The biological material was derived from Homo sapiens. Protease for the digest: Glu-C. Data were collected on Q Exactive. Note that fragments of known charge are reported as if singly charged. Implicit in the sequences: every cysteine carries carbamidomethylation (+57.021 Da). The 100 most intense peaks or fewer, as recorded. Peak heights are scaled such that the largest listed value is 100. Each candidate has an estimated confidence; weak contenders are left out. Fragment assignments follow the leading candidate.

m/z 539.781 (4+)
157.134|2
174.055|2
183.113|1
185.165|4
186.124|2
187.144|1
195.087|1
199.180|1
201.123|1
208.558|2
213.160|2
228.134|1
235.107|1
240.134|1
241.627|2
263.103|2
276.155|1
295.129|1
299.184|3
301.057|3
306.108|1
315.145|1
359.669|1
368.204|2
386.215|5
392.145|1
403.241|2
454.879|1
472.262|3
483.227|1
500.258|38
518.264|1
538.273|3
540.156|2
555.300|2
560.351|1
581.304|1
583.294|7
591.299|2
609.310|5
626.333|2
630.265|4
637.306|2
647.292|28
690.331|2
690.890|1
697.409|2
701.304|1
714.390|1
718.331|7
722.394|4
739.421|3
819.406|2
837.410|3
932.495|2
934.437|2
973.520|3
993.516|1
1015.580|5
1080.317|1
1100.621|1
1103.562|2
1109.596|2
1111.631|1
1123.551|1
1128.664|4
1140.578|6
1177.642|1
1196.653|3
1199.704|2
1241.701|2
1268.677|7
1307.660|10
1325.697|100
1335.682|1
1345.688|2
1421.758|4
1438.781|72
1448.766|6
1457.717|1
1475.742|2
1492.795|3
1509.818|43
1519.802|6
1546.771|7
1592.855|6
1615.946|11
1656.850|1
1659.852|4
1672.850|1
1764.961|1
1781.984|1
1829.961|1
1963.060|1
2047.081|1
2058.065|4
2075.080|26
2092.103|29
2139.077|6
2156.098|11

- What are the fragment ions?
  837.410 y7
993.516 y8 +R
1140.578 y9 +F
1268.677 y10 +K
1325.697 y11 +G
1438.781 y12 +L
1509.818 y13 +A
1656.850 y14 +M(ox)
299.184 b3 +RAA
386.215 b4 +S
500.258 b5 +N
647.292 b6 +M(ox)
718.331 b7 +A
359.669 b7(2+)
819.406 y7-H2O
1123.551 y9-NH3
626.333 y10-NH3(2+)
1421.758 y12-NH3
1492.795 y13-NH3
1592.855 y14-CH4SO
368.204 b4-H2O
483.227 b5-NH3
241.627 b5-H2O(2+)
583.294 b6-CH4SO
630.265 b6-NH3
315.145 b6-H2O(2+)
701.304 b7-NH3
1781.984 b17-CH4SO
472.262 a5
690.331 a7
2156.098 p
186.124 int GK

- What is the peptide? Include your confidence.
  * RAASNM(ox)ALGKFRAALRDYE | 99%

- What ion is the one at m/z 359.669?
  m/z 359.669 is labelled b7(2+), which refers to the first 7 residues (RAASNMA), charge 2+.

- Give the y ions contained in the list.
  y7, y8, y9, y10, y11, y12, y13 and y14.

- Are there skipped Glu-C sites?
  There are none.